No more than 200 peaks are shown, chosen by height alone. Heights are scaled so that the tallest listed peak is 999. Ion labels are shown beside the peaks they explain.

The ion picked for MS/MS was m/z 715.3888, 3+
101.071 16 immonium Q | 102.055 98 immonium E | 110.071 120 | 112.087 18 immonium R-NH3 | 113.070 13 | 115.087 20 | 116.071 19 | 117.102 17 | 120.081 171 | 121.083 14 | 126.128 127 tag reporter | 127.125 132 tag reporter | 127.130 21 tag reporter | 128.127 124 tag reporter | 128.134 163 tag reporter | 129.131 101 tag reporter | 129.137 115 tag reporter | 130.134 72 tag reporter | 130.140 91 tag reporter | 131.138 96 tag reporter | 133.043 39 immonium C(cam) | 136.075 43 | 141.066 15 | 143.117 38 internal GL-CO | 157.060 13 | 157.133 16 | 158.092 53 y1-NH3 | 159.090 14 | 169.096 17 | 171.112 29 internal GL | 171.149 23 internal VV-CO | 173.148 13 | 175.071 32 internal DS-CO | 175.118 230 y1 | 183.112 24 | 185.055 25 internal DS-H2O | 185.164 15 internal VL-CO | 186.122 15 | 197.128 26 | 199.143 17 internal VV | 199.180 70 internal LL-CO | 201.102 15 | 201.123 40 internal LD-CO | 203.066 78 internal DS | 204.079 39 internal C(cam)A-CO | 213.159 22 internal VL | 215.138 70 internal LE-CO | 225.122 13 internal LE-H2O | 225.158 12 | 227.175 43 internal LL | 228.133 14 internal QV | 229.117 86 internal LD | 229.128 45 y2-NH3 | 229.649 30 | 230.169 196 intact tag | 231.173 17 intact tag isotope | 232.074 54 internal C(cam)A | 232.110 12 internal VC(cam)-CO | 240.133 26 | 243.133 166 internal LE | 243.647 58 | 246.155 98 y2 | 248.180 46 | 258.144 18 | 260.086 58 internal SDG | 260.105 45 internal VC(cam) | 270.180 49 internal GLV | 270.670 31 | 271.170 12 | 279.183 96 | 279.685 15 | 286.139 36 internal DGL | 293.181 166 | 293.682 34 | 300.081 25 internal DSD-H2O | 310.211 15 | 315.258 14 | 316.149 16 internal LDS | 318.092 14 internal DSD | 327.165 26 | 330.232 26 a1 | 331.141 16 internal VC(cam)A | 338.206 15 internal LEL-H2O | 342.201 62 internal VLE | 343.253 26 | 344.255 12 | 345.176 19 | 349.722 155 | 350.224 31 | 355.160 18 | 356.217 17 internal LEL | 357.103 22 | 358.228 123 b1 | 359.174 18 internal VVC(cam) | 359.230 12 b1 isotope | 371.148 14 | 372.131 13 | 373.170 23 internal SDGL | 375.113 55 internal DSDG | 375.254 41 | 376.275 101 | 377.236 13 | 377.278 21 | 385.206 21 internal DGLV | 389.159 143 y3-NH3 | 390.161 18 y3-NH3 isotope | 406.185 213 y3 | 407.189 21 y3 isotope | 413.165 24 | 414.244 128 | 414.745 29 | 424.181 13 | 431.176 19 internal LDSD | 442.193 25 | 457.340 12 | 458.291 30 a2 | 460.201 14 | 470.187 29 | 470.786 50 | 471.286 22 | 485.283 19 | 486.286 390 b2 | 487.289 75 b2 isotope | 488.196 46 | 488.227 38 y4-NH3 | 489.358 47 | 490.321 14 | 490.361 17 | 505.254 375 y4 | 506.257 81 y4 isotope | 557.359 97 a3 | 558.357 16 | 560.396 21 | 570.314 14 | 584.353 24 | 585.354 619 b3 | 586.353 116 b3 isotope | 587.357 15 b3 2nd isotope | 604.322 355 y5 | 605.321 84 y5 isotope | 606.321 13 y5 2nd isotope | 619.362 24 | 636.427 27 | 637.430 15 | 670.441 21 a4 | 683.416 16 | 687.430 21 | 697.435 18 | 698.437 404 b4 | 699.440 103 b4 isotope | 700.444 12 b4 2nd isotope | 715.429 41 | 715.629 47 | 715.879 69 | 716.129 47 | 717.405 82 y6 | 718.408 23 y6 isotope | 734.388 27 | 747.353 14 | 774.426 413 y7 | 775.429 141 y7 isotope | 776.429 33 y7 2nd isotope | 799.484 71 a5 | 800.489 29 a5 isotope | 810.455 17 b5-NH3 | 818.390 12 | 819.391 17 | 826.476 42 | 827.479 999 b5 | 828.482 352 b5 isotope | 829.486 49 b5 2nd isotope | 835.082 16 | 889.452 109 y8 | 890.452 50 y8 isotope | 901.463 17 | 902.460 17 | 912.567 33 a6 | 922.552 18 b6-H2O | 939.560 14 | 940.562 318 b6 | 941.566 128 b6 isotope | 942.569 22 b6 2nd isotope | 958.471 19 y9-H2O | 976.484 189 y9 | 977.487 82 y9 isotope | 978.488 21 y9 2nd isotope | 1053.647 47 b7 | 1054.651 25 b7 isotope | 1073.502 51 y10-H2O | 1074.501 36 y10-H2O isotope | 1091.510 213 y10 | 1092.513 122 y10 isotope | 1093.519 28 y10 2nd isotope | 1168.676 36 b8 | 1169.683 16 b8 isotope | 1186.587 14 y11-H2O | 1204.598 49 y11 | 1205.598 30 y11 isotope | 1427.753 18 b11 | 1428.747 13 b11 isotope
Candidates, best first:
#1 (tmt)-QQVLELLDSDGLVVC(cam)AR (confidence 99%)
Modified residues: a TMT 6/10/11-plex tag on the N-terminus and carbamidomethylation on C15
Formula: C89[13C]4H159N24[15N]O30S
Mass error: -3.0 ppm
Share of listed intensity explained: 79%
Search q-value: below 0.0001
Protein match: DNA repair endonuclease XPF (Ercc4, Q9QZD4)
Protein positions: 21-37
Species: Mus musculus
Measured neutral mass: 2143.145 Da

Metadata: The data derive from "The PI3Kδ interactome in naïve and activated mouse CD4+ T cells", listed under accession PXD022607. Sample species: Mus musculus. Recorded for this sample: material: CD4+ T cell blasts; extract: streptavidin affinity purification; mixed: p110δ-AviTag vs control pull-down, unstimulated vs TCR-stimulated. The digest was prepared with trypsin. Acquired on Q Exactive Plus with HCD.